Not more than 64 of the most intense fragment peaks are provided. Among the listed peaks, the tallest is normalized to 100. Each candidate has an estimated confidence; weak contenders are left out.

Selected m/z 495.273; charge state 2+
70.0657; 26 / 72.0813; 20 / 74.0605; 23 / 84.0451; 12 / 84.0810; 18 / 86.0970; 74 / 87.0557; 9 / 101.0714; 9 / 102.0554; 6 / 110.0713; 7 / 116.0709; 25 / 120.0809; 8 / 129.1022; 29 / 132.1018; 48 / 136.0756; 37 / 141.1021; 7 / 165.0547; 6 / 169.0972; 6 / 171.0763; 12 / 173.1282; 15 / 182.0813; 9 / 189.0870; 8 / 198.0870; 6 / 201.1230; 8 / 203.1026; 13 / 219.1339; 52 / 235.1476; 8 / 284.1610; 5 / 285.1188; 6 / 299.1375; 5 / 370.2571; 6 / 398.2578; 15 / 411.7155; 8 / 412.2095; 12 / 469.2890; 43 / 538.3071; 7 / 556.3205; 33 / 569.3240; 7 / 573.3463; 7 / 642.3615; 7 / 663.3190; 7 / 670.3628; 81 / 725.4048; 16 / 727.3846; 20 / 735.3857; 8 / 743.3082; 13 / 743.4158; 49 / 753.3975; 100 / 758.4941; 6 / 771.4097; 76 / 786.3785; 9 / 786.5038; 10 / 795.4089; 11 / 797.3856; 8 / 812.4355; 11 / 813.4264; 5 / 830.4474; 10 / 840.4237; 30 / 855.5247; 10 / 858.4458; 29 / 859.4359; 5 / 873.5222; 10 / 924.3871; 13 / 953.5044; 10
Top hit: RQIASNTSL
Probability: 99%
Close rivals: none found
Modified residues: none; Chemical formula: C40H72N14O15; Monoisotopic mass: 988.5302 Da; Bond coverage: 5 of 8; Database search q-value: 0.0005; Protein match: Mitogen-activated protein kinase kinase kinase 20 (MAP3K20, Q9NYL2); Location: 580-588; Order not fixed by the main ion series: R1-A4
Identified fragments:
Imm-T: 74.0605
Imm-Q-NH3: 84.0451
Imm-L/I: 86.0970
Imm-N: 87.0557
Imm-Q: 101.0714
y1: 132.1018
internal TS-H2O: 171.0763
internal TS: 189.0870
y2-H2O: 201.1230
y2: 219.1339
b4^2: 235.1476
a3: 370.2571
b4: 469.2890
b5-H2O: 538.3071
b5: 556.3205
b6: 670.3628
a7: 743.4158
b7-H2O: 753.3975
b7: 771.4097
a8: 830.4474
b8: 858.4458

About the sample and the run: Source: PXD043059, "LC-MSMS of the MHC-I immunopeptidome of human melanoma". The sample originates from Homo sapiens. Sample details: extract: MHC class I immunoprecipitated peptides. Which protease was used? None; the peptides were measured undigested. Measured on orbitrap.